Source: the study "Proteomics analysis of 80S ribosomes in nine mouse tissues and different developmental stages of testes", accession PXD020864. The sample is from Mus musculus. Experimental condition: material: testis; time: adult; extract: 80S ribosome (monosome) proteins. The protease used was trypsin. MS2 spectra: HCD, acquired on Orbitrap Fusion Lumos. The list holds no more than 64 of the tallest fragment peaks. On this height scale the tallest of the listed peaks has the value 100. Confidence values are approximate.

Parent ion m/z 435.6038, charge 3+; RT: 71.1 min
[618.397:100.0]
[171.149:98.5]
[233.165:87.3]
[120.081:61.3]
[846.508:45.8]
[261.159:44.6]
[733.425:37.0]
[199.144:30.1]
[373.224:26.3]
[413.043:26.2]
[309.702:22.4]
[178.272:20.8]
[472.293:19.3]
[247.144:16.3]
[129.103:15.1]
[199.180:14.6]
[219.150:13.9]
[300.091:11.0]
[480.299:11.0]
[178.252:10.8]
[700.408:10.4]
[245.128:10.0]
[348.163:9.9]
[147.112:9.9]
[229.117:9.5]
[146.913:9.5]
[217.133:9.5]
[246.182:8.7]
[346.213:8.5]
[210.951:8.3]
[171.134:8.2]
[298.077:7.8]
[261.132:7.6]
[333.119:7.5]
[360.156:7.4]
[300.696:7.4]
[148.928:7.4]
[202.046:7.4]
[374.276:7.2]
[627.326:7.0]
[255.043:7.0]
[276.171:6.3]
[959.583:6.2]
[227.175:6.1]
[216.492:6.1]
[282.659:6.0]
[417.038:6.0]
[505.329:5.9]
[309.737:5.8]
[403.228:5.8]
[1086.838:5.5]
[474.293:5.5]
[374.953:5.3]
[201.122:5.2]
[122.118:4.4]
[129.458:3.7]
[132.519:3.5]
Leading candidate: VVFLIDPFKVK [very strong]
Precursor mass error: -0.6 ppm
Bond coverage: 8 of 10
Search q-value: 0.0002
Protein: Steroid 17-alpha-hydroxylase/17,20 lyase (Cyp17a1, P27786)
Neutral mass: 1303.790 Da
Residues whose order the peaks leave open: P7-F8
Fragment assignments: 618.397 -> y5, 171.149 -> a2, 233.165 -> internal FL-CO, 120.081 -> F immonium, 846.508 -> y7, 261.159 -> internal FL, 733.425 -> y6, 199.144 -> b2, 373.224 -> internal PFK, 309.702 -> y5²⁺, 472.293 -> internal PFKV, 247.144 -> internal VF, 129.103 -> y1-H2O, 199.180 -> internal LI-CO, 219.150 -> internal VF-CO, 480.299 -> y8²⁺, 245.128 -> internal PF, 147.112 -> y1, 229.117 -> internal ID, 217.133 -> internal PF-CO, 246.182 -> y2, 346.213 -> b3, 360.156 -> internal DPF, 374.276 -> y3, 276.171 -> internal FK, 959.583 -> y8, 227.175 -> internal LI, 201.122 -> internal ID-CO